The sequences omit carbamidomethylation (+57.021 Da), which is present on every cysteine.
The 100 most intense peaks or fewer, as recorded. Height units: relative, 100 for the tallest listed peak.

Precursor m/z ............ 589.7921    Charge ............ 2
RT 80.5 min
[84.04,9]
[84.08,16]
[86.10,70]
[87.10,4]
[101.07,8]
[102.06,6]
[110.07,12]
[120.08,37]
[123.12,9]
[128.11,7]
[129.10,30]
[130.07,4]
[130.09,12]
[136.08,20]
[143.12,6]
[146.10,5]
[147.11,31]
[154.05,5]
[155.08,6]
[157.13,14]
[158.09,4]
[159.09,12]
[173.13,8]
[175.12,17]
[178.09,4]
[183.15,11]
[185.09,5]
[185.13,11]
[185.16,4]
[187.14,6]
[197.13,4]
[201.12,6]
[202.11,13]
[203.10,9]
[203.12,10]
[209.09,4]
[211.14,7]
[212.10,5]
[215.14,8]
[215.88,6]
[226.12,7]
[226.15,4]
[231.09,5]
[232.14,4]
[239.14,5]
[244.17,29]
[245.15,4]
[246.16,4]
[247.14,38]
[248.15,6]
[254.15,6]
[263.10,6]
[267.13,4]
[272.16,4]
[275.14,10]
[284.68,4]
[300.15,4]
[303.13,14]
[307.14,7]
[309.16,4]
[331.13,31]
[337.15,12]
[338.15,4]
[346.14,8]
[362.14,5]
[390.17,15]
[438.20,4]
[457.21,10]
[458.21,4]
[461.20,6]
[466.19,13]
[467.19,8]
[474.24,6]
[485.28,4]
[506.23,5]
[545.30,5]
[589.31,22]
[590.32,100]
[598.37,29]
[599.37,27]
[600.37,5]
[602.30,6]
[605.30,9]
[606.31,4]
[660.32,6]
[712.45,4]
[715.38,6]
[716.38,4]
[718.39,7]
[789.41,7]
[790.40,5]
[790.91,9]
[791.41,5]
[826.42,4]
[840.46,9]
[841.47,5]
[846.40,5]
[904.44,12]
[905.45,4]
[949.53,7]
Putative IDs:
1. [+26.0157]-TFDAIVM[+15.9949]DPK - highly likely, 85%
PTMs: an acetaldehyde adduct on the N-terminus and oxidation on M7; Explained intensity: 34%; Backbone bonds with an ion: 7 of 9; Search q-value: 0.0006; From protein: Protein disulfide-isomerase A4 (Pdia4, P08003); Protein positions: 527-536; Taxon: Mus musculus; Observed mass: 1177.570 Da
Peak labels:
- 147.11: y1 +K
- 244.17: y2 +P
- 506.23: y4 +M[+15.9949]D
- 605.30: y5 +V
- 718.39: y6 +I
- 789.41: y7 +A
- 904.44: y8 +D
- 275.14: b2 +[+26.0157]-TF
- 390.17: b3 +D
- 461.20: b4 +A
- 129.10: y1-H2O
- 130.09: y1-NH3
- 226.15: y2-H2O
- 247.14: a2
- 300.15: int(DAI)
- 362.14: int(VM[+15.9949]D)
- 84.08: imm(K-NH3)
- 86.10: imm(L/I)
- 120.08: imm(F)
- 87.10: imm(L/I) 13C
- 248.15: a2 13C
- 905.45: y8 13C

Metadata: Biological source: Mus musculus. Sample conditions: strain: C57BL/6; material: jejunum enterocytes. Digestion of the proteins employed trypsin. The peptide ions were fragmented by HCD.